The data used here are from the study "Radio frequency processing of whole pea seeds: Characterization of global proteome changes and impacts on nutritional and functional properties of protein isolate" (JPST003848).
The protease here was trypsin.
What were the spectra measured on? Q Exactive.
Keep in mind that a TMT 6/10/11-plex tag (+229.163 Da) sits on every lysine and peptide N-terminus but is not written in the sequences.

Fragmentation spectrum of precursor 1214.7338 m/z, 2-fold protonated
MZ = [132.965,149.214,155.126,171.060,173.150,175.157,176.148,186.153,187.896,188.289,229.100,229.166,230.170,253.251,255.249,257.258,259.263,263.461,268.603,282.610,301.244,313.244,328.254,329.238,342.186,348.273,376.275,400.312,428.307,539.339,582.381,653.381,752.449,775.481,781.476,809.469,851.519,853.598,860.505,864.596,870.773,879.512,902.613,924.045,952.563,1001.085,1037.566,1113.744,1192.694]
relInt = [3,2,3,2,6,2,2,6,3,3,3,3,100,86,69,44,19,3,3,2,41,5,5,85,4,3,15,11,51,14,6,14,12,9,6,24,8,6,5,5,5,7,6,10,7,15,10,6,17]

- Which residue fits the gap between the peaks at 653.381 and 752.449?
  The two peaks differ by 99.068; this matches valine (V), residue mass 99.068.

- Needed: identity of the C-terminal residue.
  Residue: lysine (K).

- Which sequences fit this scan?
  VVPGPAEKPMIVVNYK
Posterior probability: 0.99

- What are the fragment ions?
  230.170 cleaved tag, 329.238 b1, 428.307 b2, 301.244 a1, 809.469 int. PGPAEK, 1192.694 y8, 376.275 y1, 1001.085 y14(2+), 539.339 y2, 653.381 y3, 752.449 y4, 400.312 a2, 924.045 y12(2+), 775.481 y9(2+), 851.519 y5, 952.563 y13(2+), 879.512 b7, 582.381 b4, 342.186 int. PMI, 229.100 int. PM